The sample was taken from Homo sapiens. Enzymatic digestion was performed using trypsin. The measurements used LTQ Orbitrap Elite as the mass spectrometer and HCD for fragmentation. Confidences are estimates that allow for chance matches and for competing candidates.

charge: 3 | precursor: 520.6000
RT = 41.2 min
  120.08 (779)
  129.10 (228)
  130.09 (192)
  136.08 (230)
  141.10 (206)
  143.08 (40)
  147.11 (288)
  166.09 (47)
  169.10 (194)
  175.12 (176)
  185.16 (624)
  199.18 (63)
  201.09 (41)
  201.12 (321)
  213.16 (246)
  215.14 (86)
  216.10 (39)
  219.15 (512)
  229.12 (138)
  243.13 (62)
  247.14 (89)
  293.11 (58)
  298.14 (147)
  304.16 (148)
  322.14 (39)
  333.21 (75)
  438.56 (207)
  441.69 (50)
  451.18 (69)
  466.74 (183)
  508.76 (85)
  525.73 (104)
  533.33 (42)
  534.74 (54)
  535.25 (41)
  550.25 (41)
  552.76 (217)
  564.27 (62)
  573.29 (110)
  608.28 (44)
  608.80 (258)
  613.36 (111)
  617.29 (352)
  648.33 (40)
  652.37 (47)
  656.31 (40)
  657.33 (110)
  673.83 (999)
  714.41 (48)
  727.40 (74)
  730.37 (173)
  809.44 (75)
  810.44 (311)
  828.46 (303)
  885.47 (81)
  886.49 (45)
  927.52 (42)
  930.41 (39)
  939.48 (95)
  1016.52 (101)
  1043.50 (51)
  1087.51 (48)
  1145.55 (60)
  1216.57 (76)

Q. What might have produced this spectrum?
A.
1. FVPAEMGTH(+57.02)TVSVK, 0.85
2. FVPAEM(+57.02)GTHTVSVK, 0.05
Too few site-determining ions to place the modification firmly.

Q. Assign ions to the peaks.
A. 147.11: y1 | 333.21: y3 | 533.33: y5 | 727.40: y6 | 828.46: y7 | 885.47: y8 | 1016.52: y9 | 508.76: y9²⁺ | 1145.55: y10 | 573.29: y10²⁺ | 608.80: y11²⁺ | 657.33: y12²⁺ | 438.56: y12³⁺ | 247.14: b2 | 129.10: y1-H2O | 130.09: y1-NH3 | 810.44: y7-H2O | 564.27: y10-H2O²⁺ | 648.33: y12-H2O²⁺ | 219.15: a2 | 298.14: int PAE | 120.08: imm F